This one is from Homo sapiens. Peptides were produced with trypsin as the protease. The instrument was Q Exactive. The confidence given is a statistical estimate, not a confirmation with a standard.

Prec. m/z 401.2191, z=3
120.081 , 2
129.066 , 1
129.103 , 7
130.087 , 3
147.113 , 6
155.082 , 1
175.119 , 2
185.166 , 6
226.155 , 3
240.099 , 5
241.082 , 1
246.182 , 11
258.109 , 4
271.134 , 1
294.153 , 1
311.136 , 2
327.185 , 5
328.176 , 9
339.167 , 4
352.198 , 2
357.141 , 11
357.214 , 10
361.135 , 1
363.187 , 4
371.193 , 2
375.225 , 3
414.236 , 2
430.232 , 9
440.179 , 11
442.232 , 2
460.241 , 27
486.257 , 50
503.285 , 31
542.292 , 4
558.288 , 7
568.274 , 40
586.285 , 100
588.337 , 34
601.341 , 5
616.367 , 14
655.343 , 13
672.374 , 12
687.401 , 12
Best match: KPGSDTLQEVK (0.99)
Elemental formula: C51H88N14O19; Calculated monoisotopic mass: 1200.6350 Da; Precursor error: +0.4 ppm; Backbone bonds with an ion: 7 of 10; From protein: Chymase (CMA1, P23946); Protein's organism: Homo sapiens; Peptide ends: one end was not made by the enzyme; Order taken from the database: K1-P2, S4-T6
What each peak is: 129.103 -> y1-H2O; 130.087 -> y1-NH3; 147.113 -> y1; 155.082 -> int. PG; 226.155 -> b2; 240.099 -> int. QE-H2O; 246.182 -> y2; 258.109 -> int. QE; 352.198 -> b4-H2O; 357.141 -> int. PGSD; 357.214 -> y3-H2O; 361.135 -> int. GSDT; 371.193 -> int. LQE; 375.225 -> y3; 460.241 -> y8 2+; 486.257 -> y4-NH3; 503.285 -> y4; 558.288 -> a6; 568.274 -> b6-H2O; 586.285 -> b6; 616.367 -> y5